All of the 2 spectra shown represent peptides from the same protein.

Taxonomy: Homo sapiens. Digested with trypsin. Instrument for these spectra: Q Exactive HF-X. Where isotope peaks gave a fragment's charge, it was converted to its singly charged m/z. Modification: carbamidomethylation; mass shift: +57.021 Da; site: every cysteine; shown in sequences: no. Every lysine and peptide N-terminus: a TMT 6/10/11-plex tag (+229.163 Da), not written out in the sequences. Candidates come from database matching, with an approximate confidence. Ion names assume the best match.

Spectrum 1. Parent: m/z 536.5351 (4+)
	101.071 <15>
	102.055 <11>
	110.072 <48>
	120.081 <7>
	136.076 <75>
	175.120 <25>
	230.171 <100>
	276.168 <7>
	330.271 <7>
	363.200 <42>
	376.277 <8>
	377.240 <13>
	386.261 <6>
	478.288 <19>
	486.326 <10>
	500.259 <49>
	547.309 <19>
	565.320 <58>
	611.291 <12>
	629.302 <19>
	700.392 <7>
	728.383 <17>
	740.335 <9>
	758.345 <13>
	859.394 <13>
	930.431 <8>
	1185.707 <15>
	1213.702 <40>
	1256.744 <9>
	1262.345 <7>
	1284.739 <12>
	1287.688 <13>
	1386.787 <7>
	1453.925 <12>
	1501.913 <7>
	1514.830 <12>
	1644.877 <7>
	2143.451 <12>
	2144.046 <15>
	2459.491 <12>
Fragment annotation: 175.120 -> y1 +R, 276.168 -> y2 +T, 363.200 -> y3 +S, 500.259 -> y4 +H, 629.302 -> y5 +E, 758.345 -> y6 +E, 859.394 -> y7 +T, 930.431 -> y8 +A, 1287.688 -> y9 +K, 377.240 -> b1 +F, 478.288 -> b2 +T, 565.320 -> b3 +S, 728.383 -> b4 +Y, 1213.702 -> b6 +QK, 1284.739 -> b7 +A, 1514.830 -> b9 +TE, 611.291 -> y5-H2O, 740.335 -> y6-H2O, 547.309 -> b3-H2O, 700.392 -> a4, 1185.707 -> a6, 1256.744 -> a7, 486.326 -> QK internal, 101.071 -> immonium Q, 102.055 -> immonium E, 110.072 -> immonium H, 120.081 -> immonium F, 136.076 -> immonium Y, 230.171 -> tag ion
ID: FTSYQKATEEHSTR
P(correct): 99%
Lower-ranked matches: none

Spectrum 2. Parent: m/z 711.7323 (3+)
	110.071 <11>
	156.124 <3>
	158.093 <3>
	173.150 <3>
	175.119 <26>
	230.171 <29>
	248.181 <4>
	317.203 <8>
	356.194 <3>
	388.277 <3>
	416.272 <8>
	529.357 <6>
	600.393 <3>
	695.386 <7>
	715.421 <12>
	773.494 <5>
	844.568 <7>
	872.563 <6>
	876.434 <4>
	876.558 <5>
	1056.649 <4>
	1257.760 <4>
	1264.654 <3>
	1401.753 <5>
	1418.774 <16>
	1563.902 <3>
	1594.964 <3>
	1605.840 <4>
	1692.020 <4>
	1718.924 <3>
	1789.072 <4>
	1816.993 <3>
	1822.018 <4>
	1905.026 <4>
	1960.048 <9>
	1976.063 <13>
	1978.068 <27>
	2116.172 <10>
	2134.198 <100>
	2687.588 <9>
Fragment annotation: 175.119 -> y1 +R, 876.434 -> y8, 1418.774 -> y11 +QGK, 1816.993 -> y15, 317.203 -> b1 +S, 416.272 -> b2 +V, 529.357 -> b3 +L, 600.393 -> b4 +A, 715.421 -> b5 +D, 1257.760 -> b8 +QGK, 1822.018 -> b14, 158.093 -> y1-NH3, 1401.753 -> y11-NH3, 388.277 -> a2, 110.071 -> immonium H, 230.171 -> tag ion
ID: SVLADQGKSFATASHR
P(correct): 99%
Lower-ranked matches: none

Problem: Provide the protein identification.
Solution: Bcl-2-associated transcription factor 1 (BCLAF1, Q9NYF8).

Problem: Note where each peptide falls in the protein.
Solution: SVLADQGKSFATASHR (414-429), FTSYQKATEEHSTR (632-645).

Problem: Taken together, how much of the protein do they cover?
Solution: The coverage comes to 30 of 920 residues, or 3%.